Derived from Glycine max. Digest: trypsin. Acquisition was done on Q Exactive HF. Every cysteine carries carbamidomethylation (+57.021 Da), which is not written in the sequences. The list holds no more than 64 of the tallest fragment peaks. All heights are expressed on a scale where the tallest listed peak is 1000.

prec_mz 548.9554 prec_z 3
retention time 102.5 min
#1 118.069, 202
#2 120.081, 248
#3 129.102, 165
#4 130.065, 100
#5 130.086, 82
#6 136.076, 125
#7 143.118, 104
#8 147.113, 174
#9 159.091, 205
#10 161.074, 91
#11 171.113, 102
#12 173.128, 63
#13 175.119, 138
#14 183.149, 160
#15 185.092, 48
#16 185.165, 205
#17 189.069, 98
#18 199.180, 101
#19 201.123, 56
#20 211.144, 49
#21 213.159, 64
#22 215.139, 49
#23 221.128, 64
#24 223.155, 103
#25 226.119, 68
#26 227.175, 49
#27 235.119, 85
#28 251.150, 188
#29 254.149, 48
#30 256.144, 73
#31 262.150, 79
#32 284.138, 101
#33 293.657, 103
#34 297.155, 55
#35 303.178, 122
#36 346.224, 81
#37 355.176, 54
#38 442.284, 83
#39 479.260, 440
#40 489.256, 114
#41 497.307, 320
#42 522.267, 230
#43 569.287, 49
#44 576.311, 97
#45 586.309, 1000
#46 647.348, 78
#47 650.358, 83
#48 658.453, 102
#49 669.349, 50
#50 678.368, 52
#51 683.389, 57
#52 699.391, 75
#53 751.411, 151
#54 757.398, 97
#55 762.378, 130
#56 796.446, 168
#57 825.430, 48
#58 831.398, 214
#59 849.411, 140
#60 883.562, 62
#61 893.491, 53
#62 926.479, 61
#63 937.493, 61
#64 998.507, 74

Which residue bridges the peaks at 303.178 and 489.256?
Taking the difference yields 186.078, in agreement with tryptophan (W), residue mass 186.079.

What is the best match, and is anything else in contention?
HLLDPADSPLPWAGR (confidence 0.99)

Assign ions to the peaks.
586.309	y5
479.260	b4
831.398	b8-H2O
159.091	imm(W)
251.150	b2
796.446	y7
183.149	int PL-CO
849.411	b8
175.119	y1
762.378	b7
303.178	y3
489.256	y4
223.155	a2
293.657	y5(2+)
199.180	int LL-CO
284.138	int PW
576.311	b5
346.224	b3-H2O
647.348	b6
699.391	y6
998.507	y9
256.144	int PW-CO
355.176	int PWA
569.287	y5-NH3
211.144	int PL
227.175	int LL
185.092	int SP

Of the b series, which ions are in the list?
b2, b4, b5, b6, b7 and b8.

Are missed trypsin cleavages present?
None.

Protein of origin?
UDP-glucuronate decarboxylase (LOC100811095, I1LKW7), residues 53 to 67.

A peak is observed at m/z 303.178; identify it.
m/z: 303.178 | Ion: y3 | Description: the last 3 residues (AGR), charge 1+